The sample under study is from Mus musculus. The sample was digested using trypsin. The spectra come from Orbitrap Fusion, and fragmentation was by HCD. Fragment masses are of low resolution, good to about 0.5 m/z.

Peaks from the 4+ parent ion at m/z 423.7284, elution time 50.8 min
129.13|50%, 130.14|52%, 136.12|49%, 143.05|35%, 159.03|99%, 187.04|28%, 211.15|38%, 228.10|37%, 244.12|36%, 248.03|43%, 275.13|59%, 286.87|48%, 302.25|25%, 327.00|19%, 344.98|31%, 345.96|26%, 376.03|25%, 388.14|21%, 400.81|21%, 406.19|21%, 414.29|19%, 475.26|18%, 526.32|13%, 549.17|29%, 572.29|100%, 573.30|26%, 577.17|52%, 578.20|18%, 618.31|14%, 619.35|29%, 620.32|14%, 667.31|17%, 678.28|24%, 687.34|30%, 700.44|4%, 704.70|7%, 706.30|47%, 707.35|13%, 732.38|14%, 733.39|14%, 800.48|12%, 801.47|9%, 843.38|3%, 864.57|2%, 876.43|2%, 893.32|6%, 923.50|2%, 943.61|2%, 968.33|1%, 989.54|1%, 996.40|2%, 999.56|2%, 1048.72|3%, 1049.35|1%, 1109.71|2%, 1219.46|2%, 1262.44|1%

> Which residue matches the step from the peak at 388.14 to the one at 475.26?
Between the peaks lies a gap of 87.12, matching serine (S), for which the residue mass is 87.03.

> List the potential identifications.
ARWYEWLDPSIKK - 99%

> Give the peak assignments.
y1-H2O (129.13); imm. Y (136.12); imm. W (159.03); b2 (228.10); y2 (275.13); y5^2+ (286.87); y3 (388.14); y7^2+ (400.81); b3 (414.29); y4 (475.26); y9-H2O^2+ or a4 (549.17); y5 (572.29); y5 M+1 (573.30); b4 (577.17); b4 M+1 (578.20); a5 (678.28); y6 (687.34); b11-H2O^2+ (700.44); b5 (706.30); b5 M+1 (707.35); y7 (800.48)

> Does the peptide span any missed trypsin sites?
2, after R2 and K12.